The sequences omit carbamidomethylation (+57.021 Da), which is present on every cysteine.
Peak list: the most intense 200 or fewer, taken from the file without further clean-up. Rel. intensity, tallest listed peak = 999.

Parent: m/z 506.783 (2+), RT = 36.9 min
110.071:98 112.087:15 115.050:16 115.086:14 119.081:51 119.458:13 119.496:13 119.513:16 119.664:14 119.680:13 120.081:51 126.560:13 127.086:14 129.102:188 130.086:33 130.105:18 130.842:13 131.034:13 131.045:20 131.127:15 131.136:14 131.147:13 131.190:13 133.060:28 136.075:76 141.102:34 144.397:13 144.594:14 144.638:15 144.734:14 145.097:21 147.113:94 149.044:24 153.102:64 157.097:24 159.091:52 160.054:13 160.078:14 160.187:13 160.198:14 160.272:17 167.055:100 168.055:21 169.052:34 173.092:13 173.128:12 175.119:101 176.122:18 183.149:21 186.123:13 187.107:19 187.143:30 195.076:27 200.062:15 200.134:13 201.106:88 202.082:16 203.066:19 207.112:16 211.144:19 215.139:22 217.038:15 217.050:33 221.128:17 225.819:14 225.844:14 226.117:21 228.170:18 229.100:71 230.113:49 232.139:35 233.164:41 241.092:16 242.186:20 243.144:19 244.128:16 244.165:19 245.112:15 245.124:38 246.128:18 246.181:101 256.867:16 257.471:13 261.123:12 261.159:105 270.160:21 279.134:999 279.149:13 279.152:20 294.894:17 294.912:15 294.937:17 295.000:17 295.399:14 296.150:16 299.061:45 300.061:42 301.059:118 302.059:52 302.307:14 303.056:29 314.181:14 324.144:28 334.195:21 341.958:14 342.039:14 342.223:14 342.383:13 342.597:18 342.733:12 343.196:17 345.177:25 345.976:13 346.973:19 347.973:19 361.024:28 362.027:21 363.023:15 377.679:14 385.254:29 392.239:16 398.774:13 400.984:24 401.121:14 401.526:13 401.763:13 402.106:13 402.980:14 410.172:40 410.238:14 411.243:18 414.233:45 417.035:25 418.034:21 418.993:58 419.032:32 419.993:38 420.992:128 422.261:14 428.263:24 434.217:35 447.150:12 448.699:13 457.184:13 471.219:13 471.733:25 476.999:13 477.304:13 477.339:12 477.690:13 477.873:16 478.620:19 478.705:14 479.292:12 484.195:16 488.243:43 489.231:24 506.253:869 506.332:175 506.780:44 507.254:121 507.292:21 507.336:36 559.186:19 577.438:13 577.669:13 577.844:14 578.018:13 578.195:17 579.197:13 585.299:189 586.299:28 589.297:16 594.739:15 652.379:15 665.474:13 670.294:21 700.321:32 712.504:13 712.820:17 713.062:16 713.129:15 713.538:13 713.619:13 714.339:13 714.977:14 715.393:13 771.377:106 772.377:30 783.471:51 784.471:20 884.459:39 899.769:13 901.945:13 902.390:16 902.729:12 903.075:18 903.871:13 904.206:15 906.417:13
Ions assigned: {"175.12": "y1", "488.24": "y4", "585.30": "y5", "771.38": "y6", "884.46": "y7", "242.19": "b2", "428.26": "b3", "471.22": "y4-17", "377.68": "y6-17^2+", "434.22": "y7-17^2+", "411.24": "b3-17", "506.78": "prec^2+", "112.09": "immonium R-17", "159.09": "immonium W", "176.12": "y1 isotope", "586.30": "y5 isotope", "772.38": "y6 isotope"}
Best candidate: KLWPSPER (confidence 90%)
PTMs: none
Chemical formula: C47H73N13O12
Share of listed intensity explained: 11%
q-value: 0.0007
From protein: Nucleic acid-binding, OB-fold (A0A0F7SE92)
Position in protein: 13-20
Taxon: Phaffia rhodozyma
Observed mass: 1011.551 Da

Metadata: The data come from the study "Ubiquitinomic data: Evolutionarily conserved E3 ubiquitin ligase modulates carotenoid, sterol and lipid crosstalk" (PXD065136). Sampled organism(s): Phaffia rhodozyma. Conditions of this sample: strain: CBS 6938; genotype: wild type; material: cells; time: 12 h culture; extract: K-ε-GG ubiquitin remnant peptide enrichment. Digestion protease: trypsin. Peptides were fragmented with HCD and the spectra were recorded on Q Exactive HF-X.